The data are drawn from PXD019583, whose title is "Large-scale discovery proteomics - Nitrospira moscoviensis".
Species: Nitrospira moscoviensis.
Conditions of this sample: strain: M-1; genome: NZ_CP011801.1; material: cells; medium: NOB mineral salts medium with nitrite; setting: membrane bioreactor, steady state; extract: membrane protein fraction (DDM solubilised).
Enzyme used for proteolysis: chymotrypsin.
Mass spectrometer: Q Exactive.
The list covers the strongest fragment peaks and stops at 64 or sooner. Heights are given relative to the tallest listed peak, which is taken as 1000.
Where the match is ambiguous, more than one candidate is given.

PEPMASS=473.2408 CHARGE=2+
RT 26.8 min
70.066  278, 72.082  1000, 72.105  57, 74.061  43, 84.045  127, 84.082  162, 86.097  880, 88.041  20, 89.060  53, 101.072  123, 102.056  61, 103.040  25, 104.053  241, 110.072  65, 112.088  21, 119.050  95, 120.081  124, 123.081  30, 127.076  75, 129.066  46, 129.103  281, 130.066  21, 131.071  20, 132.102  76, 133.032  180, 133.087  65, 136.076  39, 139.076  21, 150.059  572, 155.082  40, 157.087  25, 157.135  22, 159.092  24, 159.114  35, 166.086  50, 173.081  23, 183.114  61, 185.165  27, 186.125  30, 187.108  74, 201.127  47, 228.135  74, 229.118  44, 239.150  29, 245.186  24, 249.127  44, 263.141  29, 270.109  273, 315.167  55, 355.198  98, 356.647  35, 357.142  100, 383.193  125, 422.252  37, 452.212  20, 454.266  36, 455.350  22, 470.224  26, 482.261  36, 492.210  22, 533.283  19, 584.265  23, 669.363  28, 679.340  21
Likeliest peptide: GAVSPGDLVM, 99%
Chemical formula: C40H68N10O14S; Monoisotopic mass: 944.4637 Da; Mass error: +3.5 ppm; Share of listed intensity explained: 65%; Bond coverage: 6 of 9; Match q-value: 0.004; Protein match: OmpA-like domain-containing protein (NITMOv2_0169, A0A0K2G6X2); Neutral mass: 944.467 Da; Termini: one end was not made by the enzyme; Residues whose order the peaks leave open: G1-A2, P5-D7
Ion assignments: imm. V at 72.082, imm. L/I at 86.097, y1 at 150.059, imm. P at 70.066, int. PGD at 270.109, imm. M at 104.053, int. PGDL at 383.193, a2 at 101.072, int. SPGD at 357.142, int. AVSP at 355.198, int. VS at 187.108, b3 at 228.135, b4 at 315.167, b2 at 129.066, int. DL at 229.118, y2 at 249.127, int. PG at 155.082, int. PGDLV at 482.261, int. VS-CO at 159.114, b7 at 584.265, b8-H2O at 679.340, imm. D at 88.041